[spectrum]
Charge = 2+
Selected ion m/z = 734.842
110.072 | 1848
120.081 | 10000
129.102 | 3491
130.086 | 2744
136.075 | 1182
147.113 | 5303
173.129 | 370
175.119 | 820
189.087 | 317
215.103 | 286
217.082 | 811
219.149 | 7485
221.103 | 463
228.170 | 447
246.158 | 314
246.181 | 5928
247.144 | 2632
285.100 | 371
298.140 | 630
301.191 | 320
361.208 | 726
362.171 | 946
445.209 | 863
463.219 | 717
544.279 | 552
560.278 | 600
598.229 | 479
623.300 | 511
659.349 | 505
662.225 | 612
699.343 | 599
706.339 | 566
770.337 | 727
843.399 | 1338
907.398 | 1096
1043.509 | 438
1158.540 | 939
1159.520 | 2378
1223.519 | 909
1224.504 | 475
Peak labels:
m/z 147.113: y(1)
m/z 246.181: y(2)
m/z 361.208: y(3)
m/z 623.300: y(5)
m/z 770.337: y(6)
m/z 907.398: y(7)
m/z 247.144: b(2)
m/z 362.171: b(3)
m/z 463.219: b(4)
m/z 699.343: b(6)
m/z 129.102: y(1)-H2O
m/z 130.086: y(1)-NH3
m/z 228.170: y(2)-H2O
m/z 706.339: y(6)-CH4SO
m/z 843.399: y(7)-CH4SO
m/z 1043.509: y(9)-CH4SO
m/z 1158.540: y(10)-CH4SO
m/z 445.209: b(4)-H2O
m/z 544.279: b(5)-H2O
m/z 219.149: a(2)
m/z 189.087: int(DT-CO)
m/z 215.103: int(VD)
m/z 217.082: int(DT)
m/z 285.100: int(HM[Oxidation])
m/z 110.072: imm. H
m/z 120.081: imm. F
Likeliest peptide: FVDTVHM[Oxidation]FDDVK
Chance of being right: 99%
Lower-ranked matches: none
Mods: oxidation on M7; Elemental formula: C66H97N15O21S; Monoisotopic mass: 1467.6704 Da; Bond coverage: 9 of 11; Source protein: D-fructose 1,6-bisphosphatase class 2/sedoheptulose 1,7-bisphosphatase (Synpcc7942_0505, Q31QY2); Residues: 329-340; Organism: Synechococcus elongatus; Observed mass: 1467.669 Da; Order taken from the database: F1-V2, F8-D9

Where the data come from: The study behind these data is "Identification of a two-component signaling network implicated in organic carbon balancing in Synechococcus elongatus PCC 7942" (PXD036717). Sample: Synechococcus elongatus PCC 7942 = FACHB-805. Recorded for this sample: strain: PCC 7942; material: cells; genotype: sucrose export strain (CscB-SPS); extract: streptavidin-enriched biotinylated proteins; comparison: RpaA-APEX2 bait versus parent strain without fusion. The sample was digested using trypsin. Data were collected on Q Exactive. Note that fragments of known charge are reported as if singly charged.